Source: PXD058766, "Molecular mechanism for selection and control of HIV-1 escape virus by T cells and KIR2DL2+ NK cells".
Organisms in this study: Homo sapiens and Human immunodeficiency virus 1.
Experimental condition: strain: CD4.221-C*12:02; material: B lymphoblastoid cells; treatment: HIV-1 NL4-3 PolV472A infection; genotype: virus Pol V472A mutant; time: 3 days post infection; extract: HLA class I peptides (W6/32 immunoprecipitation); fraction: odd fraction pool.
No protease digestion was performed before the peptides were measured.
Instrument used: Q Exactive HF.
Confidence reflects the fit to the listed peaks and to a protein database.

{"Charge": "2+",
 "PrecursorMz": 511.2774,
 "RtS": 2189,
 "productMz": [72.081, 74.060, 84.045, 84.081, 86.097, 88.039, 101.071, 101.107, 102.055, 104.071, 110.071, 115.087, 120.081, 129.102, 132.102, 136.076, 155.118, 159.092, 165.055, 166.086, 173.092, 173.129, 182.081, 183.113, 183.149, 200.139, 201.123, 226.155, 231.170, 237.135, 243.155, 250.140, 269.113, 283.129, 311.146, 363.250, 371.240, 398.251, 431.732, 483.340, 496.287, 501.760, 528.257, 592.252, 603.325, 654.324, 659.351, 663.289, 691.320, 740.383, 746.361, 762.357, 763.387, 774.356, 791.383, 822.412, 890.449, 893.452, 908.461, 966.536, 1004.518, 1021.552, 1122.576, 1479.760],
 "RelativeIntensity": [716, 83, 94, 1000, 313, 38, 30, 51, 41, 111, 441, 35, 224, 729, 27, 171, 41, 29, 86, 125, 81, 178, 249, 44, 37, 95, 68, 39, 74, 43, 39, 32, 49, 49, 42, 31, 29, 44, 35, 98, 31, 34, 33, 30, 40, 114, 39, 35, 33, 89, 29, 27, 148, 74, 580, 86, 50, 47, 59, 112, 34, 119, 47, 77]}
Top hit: KAYYAGHVL
Chance of being right: 99%
Next best: -
Chemical formula: C49H72N12O12; Calculated mass: 1020.5393 Da; Precursor error: +1.0 ppm; Matched intensity: 55%; Backbone bonds with an ion: 7 of 8; Measured neutral mass: 1020.540 Da
Identified fragments:
| m/z | ion |
|---|---|
| 132.102 | y1 |
| 231.170 | y2 |
| 496.287 | y5 |
| 659.351 | y6 |
| 822.412 | y7 |
| 893.452 | y8 |
| 200.139 | b2 |
| 654.324 | b6 |
| 791.383 | b7 |
| 890.449 | b8 |
| 183.113 | b2-NH3 |
| 774.356 | b7-NH3 |
| 101.107 | a1 |
| 763.387 | a7 |
| 1021.552 | precursor |
| 72.081 | imm. V |
| 84.081 | imm. K-NH3 |
| 86.097 | imm. L/I |
| 110.071 | imm. H |
| 136.076 | imm. Y |